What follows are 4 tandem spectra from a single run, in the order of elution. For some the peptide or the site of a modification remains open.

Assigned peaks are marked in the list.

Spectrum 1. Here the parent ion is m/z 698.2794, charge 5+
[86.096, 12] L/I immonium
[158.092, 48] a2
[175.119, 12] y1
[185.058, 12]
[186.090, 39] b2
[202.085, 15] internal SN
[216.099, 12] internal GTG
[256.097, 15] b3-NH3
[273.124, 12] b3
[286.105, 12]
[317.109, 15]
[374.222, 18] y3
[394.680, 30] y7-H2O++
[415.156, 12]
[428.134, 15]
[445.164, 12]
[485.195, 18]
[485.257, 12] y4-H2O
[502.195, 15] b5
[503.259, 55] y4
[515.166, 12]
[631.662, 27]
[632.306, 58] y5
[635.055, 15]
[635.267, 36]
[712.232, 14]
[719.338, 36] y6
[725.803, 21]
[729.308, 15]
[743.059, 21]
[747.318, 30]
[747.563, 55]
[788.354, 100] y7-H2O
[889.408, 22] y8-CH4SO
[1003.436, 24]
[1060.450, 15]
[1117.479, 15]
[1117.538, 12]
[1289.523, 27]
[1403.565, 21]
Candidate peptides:
  NASNDGSEGGMLNGAGTGMDANGNGNGNM[Oxidation]SSEEQAR (25%)
  NASNDGSEGGM[Oxidation]LNGAGTGMDANGNGNGNMSSEEQAR (20%)
  NASNDGSEGGMLNGAGTGM[Oxidation]DANGNGNGNMSSEEQAR (15%)
The peaks do not settle the modification site.

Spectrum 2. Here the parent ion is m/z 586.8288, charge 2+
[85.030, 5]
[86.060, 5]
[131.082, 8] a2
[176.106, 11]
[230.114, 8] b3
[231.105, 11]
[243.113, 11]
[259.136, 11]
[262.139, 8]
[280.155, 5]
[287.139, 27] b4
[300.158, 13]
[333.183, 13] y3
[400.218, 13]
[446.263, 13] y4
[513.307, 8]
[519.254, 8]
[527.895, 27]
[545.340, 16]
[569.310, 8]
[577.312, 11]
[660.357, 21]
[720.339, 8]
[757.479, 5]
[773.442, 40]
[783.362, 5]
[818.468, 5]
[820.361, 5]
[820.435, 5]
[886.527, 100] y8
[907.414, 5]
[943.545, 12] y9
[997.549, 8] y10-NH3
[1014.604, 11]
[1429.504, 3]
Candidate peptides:
  SAAGVANRLTGR (35%)

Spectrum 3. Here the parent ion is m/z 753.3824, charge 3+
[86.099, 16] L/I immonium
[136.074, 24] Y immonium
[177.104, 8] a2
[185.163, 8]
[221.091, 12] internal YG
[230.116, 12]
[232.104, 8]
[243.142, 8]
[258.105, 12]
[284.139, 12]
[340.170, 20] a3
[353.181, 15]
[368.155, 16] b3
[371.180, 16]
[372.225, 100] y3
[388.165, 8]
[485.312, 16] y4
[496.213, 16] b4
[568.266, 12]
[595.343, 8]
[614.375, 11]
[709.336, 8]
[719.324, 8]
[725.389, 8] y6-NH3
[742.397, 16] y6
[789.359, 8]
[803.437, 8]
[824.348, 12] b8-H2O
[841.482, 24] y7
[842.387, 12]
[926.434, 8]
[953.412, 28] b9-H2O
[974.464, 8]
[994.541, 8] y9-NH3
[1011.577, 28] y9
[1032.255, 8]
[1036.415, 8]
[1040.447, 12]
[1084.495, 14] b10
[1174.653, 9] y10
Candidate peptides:
  GFYQASTSELYGLVQEIPQK (90%)

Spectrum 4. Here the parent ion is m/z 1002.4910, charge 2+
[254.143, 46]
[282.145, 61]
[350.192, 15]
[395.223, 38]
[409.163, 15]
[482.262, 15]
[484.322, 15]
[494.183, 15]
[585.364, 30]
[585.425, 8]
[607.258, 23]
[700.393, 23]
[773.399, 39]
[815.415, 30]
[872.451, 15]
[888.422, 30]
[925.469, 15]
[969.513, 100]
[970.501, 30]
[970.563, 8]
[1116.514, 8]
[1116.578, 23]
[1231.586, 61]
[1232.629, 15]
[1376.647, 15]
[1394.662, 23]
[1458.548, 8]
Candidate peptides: unknown

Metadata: Phosphoproteomic-style LC-MS/MS runs of what is probably Klebsiella pneumoniae, with peptides enriched by hydroxy acid-modified metal oxide chromatography (HAMMOC). Runs include enriched samples, a precipitate fraction and a magA-labelled sample set, each in duplicate. The peptides result from digestion with trypsin.